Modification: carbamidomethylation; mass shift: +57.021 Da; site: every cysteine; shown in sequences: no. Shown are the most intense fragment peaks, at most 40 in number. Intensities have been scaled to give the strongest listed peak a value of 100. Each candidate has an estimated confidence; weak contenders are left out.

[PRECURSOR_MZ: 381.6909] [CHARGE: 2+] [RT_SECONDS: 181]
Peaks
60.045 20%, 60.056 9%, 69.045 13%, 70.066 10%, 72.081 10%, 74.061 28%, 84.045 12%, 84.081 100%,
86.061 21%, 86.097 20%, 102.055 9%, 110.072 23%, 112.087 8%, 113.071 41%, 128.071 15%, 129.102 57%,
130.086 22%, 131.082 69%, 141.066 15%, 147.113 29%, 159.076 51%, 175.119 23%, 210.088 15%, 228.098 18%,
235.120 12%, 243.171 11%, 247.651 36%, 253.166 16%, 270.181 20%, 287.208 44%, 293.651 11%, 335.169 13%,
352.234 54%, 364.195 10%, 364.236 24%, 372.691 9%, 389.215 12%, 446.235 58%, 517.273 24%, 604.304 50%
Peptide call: GTSAGGGQK
Estimated confidence: 99%
Modifications: none | Calculated mass: 761.3668 Da | Mass error: +0.6 ppm | Intensity explained: 55% | Backbone bonds with an ion: 5 of 8 | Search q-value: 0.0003 | From protein: Procollagen-lysine,2-oxoglutarate 5-dioxygenase 1 (PLOD1, Q02809) | Residues: 69-77 | Neutral mass: 761.367 Da | Order not shown by the fragments: G1-T2, G6-Q8
Matched peaks: 60.045 [Imm-S], 74.061 [Imm-T], 84.045 [Imm-Q-17], 84.081 [Imm-K-17], 129.102 [y1-18], 130.086 [y1-17], 131.082 [a2], 141.066 [b2-18], 147.113 [y1], 159.076 [b2], 228.098 [b3-18], 293.651 [y7-18(2+)], 389.215 [y4], 446.235 [y5], 517.273 [y6], 604.304 [y7]

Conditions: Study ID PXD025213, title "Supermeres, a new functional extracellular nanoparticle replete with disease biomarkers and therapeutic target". Sample from Homo sapiens. Digested with trypsin. Recorded with HCD fragmentation (instrument: Q Exactive Plus).